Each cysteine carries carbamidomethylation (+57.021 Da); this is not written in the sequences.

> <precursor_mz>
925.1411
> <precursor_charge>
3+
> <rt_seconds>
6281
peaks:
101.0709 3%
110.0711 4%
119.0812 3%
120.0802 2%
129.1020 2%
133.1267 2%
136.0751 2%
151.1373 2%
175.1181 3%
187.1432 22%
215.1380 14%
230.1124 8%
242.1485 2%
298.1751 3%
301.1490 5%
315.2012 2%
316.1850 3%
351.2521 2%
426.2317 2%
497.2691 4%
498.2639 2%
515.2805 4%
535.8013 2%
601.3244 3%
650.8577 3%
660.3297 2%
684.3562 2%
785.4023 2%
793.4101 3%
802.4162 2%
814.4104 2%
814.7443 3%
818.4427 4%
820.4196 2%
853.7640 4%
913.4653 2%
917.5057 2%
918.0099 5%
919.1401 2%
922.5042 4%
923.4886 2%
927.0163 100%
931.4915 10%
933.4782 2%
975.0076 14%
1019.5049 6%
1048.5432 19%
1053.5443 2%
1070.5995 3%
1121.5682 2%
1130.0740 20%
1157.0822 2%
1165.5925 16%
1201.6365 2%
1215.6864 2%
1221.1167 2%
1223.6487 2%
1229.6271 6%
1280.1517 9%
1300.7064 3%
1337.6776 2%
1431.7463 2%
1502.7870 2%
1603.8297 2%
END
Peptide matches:
- TLTQAYFSPERPLHLSFTHLVCR (prob. 99%)
Chemical formula: C126H193N35O34S
Matched intensity: 54%
Protein: Prolyl 3-hydroxylase 3 (P3H3, Q8IVL6)
Protein's organism: Homo sapiens
Measured neutral mass: 2772.401 Da
Order not shown by the fragments: T1-L2, P9-E10, R11-L15, S16-F17, H19-C22
Identified fragments:
175.1181	y1
684.3562	y5
785.4023	y6
1019.5049	y8
818.4427	y13++
931.4915	y15++
975.0076	y16++
1048.5432	y17++
1130.0740	y18++
1165.5925	y19++
1229.6271	y20++
1280.1517	y21++
853.7640	y21+++
215.1380	b2
316.1850	b3
515.2805	b5
1121.5682	y18-NH3++
1157.0822	y19-NH3++
1221.1167	y20-NH3++
298.1751	b3-H2O
426.2317	b4-H2O
497.2691	b5-H2O
660.3297	b6-H2O
187.1432	a2
919.1401	parent-H2O+++
230.1124	TQ internal
301.1490	TQA internal
101.0709	immonium Q
110.0711	immonium H
120.0802	immonium F
136.0751	immonium Y

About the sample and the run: The analysed material came from Homo sapiens. Sample details: material: cultured cells; method: SILAC triplex (light, medium, heavy), Q Exactive HCD DDA; mixed cell types: embryonic stem cells, embryonic stem cell-derived MSC, bone marrow-derived MSC; extract: cytosolic protein fraction; fraction: 12. Proteolysis was carried out with trypsin. Fragmentation technique: HCD.